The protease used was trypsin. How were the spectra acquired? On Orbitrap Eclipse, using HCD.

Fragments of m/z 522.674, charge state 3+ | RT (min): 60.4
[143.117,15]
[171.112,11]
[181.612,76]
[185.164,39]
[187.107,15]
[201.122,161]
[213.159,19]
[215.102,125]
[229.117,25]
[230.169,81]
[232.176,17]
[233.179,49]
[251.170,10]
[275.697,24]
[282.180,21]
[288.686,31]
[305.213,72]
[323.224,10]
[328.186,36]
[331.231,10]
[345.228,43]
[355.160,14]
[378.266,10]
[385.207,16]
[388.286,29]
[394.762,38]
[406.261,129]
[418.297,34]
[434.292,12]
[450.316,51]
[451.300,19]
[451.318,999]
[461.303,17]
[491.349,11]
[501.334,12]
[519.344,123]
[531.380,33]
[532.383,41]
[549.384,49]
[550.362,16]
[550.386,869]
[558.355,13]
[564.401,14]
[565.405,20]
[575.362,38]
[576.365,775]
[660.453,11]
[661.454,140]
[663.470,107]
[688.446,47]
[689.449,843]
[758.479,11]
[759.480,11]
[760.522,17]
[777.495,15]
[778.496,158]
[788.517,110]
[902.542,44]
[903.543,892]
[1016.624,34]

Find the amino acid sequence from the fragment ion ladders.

From precursor m/z 522.674 and charge 3+, the neutral mass comes to 1565.000 Da.

y ladder, starting at 19.018 for water plus a proton, read from the C-terminus:
y1 451.318: +432.300 = K(+304.21)
y2 550.386: +99.068 = V
y3 663.470: +113.084 = L/I
y4 778.496: +115.026 = D
Remaining mass between the last y ion and MH+: 787.51 = a gap (residues unknown)

b series, read from the N-terminus, starting from a proton (1.007):
b1 406.261: +405.254 = T with the terminal +304.21
b2 519.344: +113.083 = L/I
b3 576.365: +57.021 = G
b4 689.449: +113.084 = L/I
b5 788.517: +99.068 = V
b6 903.543: +115.026 = D
b7 1016.624: +113.081 = L/I
(MH+ - H2O) less the final b ion: 531.37 = a mass that would fit K(+304.21) + V

Calculated mass 1565.005 Da; matched peptide [+304.2071]-TLGLVDIVK[+304.2071]. The steps do not tell L from I, so the letters chosen there are not shown by the ladders.

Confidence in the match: very strong, 99%
Assignments: y1 +K[+304.2071] (451.32); y2 +V (550.39); y2(2+) (275.70); y3 +I (663.47); y4 +D (778.50); b1 +[+304.2071]-T (406.26); b2 +L (519.34); b3 +G (576.37); b4 +L (689.45); b5 +V (788.52); b6 +D (903.54); b7 +I (1016.62); y1-NH3 (434.29); b2-H2O (501.33); b3-H2O (558.36); a1 (378.27); a2 (491.35); a4 (661.45); a5 (760.52); internal LG-CO (143.12); internal LG (171.11); internal LV-CO (185.16); internal VD-CO (187.11); internal DI-CO (201.12); internal LV (213.16); internal VD (215.10); internal DI (229.12); internal LVD (328.19); internal GLVD (385.21); intact tag (305.21)